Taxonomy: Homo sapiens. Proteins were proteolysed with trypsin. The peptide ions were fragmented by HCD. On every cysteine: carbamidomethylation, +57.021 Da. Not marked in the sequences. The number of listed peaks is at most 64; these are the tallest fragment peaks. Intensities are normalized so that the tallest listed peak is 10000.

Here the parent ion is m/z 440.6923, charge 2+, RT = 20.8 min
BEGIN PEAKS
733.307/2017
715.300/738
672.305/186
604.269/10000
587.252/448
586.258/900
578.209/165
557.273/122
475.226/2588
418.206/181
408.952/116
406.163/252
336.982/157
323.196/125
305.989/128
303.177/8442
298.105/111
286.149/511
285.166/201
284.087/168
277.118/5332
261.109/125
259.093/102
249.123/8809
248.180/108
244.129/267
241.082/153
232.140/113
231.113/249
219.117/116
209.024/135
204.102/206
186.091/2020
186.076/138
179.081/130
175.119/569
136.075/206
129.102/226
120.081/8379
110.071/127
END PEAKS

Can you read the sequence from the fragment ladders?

The precursor is at m/z 440.6923, its charge is 2+, and its neutral mass is 879.370 Da.

y ladder as read from the C-terminus, with water plus a proton (19.018) as the base:
y1 175.119: +156.101 = R
y2 303.177: +128.058 = Q
y3 418.206: +115.029 = D
y4 475.226: +57.020 = G
y5 604.269: +129.043 = E
y6 733.307: +129.038 = E
Difference between MH+ and the last y ion: 147.07 = F

Stepping through the b ions from the N-terminus, beginning from a proton (1.007):
b2 277.118: +276.111 = a mass that would fit E + F
b3 406.163: +129.045 = E
b5 578.209: +172.046 = a mass that would fit D + G
From the last b ion to the whole peptide (MH+ - H2O): 284.16 = a mass that would fit Q + R

The peptide in the match is FEEGDQR, at 879.372 Da by calculation.

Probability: 99%
Assignments:
175.119	y1
303.177	y2
418.206	y3
475.226	y4
604.269	y5
733.307	y6
277.118	b2
406.163	b3
578.209	b5
285.166	y2-H2O
286.149	y2-NH3
586.258	y5-H2O
715.300	y6-H2O
249.123	a2
241.082	internal EE-H2O
259.093	internal EE
120.081	imm. F